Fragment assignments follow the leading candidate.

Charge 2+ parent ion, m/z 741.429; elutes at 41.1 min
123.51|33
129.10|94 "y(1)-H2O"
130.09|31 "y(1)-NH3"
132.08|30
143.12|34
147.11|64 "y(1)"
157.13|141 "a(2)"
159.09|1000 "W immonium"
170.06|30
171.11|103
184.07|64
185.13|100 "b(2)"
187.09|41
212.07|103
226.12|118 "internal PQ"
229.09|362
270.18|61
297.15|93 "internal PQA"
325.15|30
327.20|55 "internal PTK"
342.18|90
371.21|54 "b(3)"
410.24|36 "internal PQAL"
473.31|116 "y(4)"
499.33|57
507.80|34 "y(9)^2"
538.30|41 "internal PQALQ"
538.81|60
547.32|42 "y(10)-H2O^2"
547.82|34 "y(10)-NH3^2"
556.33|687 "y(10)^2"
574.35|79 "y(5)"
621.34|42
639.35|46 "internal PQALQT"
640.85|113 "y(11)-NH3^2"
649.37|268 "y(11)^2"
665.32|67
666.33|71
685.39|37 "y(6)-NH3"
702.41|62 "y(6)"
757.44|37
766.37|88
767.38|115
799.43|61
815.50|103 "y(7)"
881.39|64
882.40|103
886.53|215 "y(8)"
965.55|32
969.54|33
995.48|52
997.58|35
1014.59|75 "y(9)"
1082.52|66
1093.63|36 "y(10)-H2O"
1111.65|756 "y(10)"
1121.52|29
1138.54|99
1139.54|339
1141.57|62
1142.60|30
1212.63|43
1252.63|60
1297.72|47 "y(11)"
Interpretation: AIWPQALQTPTKK
Confidence in the match: 99%
Chemical formula: C69H112N18O18 | Theoretical neutral mass: 1480.8402 Da | Explained intensity: 64% | Cleavages seen: 9 of 12 | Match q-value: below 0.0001 | Order taken from the database: A1-I2, P10-K12

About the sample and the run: The sample is from Maribacter sp. MAR_2009_72. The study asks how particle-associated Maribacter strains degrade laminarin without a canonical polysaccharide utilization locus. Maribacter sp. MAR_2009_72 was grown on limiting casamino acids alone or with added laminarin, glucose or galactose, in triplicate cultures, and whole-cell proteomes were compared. Conditions of this sample: strain: MAR_2009_72 (DSM 29384); material: cells; medium: HaHa_100V with 0.3 g/L casamino acids; treatment: galactose; dose: 2 g/L; time: harvest at OD600 0.25. Protease for the digest: trypsin. The measurements used Q Exactive HF as the mass spectrometer and HCD for fragmentation.